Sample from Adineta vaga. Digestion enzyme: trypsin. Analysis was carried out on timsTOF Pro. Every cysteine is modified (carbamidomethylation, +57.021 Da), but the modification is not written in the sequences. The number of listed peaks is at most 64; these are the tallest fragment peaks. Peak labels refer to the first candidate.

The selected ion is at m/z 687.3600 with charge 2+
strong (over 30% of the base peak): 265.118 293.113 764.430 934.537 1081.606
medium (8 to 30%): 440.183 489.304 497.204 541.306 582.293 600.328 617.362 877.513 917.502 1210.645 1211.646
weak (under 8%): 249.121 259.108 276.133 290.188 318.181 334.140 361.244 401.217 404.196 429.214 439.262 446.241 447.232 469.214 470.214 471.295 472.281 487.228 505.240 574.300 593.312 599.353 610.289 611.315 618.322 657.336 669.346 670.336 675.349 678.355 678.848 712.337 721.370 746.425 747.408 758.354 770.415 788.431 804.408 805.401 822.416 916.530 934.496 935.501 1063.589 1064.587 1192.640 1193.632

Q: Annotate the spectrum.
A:
* 265.118 = a2
* 276.133 = internal FQ
* 293.113 = b2
* 318.181 = internal FGI
* 334.140 = internal EFG
* 361.244 = y3
* 404.196 = internal FQQ
* 439.262 = y7++
* 440.183 = b3
* 446.241 = internal GIFQ
* 471.295 = y4-H2O
* 472.281 = y4-NH3
* 489.304 = y4
* 497.204 = b4
* 505.240 = internal FQQT
* 541.306 = y9++
* 582.293 = a5
* 599.353 = y5-H2O
* 610.289 = b5
* 617.362 = y5
* 678.355 = prec-H2O++
* 678.848 = prec-NH3++
* 746.425 = y6-H2O
* 747.408 = y6-NH3
* 764.430 = y6
* 877.513 = y7
* 916.530 = y8-H2O
* 917.502 = y8-NH3
* 934.537 = y8
* 1063.589 = y9-H2O
* 1064.587 = y9-NH3
* 1081.606 = y9
* 1192.640 = y10-H2O
* 1210.645 = y10
* 1211.646 = y10 iso1

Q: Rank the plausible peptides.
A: YEFGIFQQTIK
Probability: 99%

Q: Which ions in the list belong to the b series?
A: b2, b3, b4 and b5.